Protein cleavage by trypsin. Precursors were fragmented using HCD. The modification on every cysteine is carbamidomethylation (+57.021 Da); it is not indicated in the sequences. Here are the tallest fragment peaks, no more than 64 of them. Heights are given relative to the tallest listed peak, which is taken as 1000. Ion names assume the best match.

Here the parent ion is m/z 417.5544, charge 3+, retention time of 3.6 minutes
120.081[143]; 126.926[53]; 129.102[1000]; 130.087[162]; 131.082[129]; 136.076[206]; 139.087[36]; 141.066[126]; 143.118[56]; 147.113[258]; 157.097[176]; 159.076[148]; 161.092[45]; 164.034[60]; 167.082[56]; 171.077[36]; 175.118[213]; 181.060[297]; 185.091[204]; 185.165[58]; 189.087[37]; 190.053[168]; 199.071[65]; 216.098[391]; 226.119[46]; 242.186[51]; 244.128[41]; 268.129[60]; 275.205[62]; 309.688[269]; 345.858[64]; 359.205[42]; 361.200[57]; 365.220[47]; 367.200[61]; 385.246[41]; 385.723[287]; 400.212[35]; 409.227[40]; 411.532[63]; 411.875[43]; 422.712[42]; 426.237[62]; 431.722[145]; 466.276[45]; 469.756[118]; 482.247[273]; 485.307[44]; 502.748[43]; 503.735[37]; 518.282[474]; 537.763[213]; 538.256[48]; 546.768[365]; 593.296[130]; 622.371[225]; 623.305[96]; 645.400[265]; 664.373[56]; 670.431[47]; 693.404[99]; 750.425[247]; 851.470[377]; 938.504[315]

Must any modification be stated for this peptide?
The answer is no.

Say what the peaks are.
147.113 is y1 +K | 466.276 is y3 +YR | 622.371 is y5 +GV | 693.404 is y6 +A | 750.425 is y7 +G | 851.470 is y8 +T | 426.237 is y8 2+ | 938.504 is y9 +S | 469.756 is y9 2+ | 518.282 is y10 2+ +P | 345.858 is y10 3+ | 216.098 is b2 +SQ | 129.102 is y1-H2O | 130.087 is y1-NH3 | 367.200 is y7-NH3 2+ | 199.071 is b2-NH3 | 411.875 is precursor-NH3 3+ | 136.076 is immonium Y

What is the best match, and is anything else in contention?
1. SQPSTGAGVYRK (prob. 99%)